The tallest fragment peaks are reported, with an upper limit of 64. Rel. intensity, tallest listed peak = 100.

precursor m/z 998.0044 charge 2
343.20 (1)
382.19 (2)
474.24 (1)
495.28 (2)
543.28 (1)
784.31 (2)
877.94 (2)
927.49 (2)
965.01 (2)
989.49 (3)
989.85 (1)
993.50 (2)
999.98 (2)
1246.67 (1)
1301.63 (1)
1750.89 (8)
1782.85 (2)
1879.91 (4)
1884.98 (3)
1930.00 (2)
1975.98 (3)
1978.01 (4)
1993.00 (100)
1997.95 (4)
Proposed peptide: FPHLLSNGNPVASGSLDGGR (uncertain, 60%); or anything else (uncertain, 40%)
Neutral mass: 1993.994 Da
Ions assigned: 382.19 b3 | 495.28 b4 | 989.49 prec-NH3++ | 1750.89 y18

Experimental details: Organism: Caulobacter vibrioides NA1000. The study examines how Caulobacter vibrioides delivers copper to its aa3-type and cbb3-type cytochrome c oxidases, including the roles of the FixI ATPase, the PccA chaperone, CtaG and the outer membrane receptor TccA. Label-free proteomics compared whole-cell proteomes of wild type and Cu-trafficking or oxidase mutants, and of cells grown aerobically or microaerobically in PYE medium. Proteins were proteolysed with trypsin. MS used: timsTOF Pro.